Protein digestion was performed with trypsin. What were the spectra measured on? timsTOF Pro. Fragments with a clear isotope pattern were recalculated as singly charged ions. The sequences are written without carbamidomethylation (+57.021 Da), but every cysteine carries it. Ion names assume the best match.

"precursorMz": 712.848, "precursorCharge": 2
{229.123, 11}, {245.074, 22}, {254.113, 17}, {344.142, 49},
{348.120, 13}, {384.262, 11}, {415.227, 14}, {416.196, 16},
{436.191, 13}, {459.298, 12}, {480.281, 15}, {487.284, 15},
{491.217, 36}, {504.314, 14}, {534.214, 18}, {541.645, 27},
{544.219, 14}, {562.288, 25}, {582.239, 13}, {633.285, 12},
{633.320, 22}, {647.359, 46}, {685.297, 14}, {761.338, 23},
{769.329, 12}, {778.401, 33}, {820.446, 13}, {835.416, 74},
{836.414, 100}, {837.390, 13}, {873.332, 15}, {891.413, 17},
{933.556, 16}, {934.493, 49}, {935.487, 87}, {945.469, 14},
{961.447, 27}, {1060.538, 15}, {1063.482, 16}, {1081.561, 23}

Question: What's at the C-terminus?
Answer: The residue is arginine (R).

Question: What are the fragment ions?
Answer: y5+ at 647.36, y6+ at 778.40, y7+ at 835.42, y8+ at 934.49, y9+ at 1081.56, b4+ at 491.22

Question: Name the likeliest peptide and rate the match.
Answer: VDEFVGMLDMIR [confident, 99%]

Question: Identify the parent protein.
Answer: Biogenesis of lysosome-related organelles complex 1 subunit 4 (Bloc1s4, Q8VED2), residues 95 to 106.